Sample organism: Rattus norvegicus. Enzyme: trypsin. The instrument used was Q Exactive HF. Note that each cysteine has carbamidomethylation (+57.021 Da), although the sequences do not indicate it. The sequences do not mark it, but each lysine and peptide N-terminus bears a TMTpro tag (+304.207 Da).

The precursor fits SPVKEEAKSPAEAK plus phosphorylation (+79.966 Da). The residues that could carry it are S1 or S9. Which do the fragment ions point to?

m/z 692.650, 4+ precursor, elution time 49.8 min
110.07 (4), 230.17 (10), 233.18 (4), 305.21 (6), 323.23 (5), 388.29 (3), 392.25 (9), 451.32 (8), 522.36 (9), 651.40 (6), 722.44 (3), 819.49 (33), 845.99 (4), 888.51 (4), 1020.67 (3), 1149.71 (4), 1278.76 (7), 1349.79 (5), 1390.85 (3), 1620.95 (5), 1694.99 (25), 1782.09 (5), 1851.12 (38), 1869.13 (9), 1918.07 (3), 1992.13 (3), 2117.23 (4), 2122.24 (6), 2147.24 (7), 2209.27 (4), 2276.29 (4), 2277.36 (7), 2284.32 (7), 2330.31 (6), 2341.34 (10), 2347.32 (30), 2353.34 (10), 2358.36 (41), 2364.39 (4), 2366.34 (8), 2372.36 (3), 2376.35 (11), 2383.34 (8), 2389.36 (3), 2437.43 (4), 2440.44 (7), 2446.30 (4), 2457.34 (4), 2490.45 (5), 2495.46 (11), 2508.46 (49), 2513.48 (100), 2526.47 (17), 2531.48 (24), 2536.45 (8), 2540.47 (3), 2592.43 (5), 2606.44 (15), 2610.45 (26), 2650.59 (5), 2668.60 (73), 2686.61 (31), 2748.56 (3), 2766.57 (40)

With the modification at S9, the peptide reads SPVKEEAKS[Phospho]PAEAK. Modification at S9 explains b1 at 392.25, b6 at 1278.76 and y13 at 2376.35; modification at S1 does not.

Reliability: 99%
Annotation: 451.32: y1 | 522.36: y2 | 651.40: y3 | 722.44: y4 | 819.49: y5 | 2376.35: y13 | 392.25: b1 | 1020.67: b4 | 1149.71: b5 | 1278.76: b6 | 1349.79: b7 | 1782.09: b8 | 888.51: y6-H3PO4 | 1851.12: b9-H3PO4 | 305.21: intact tag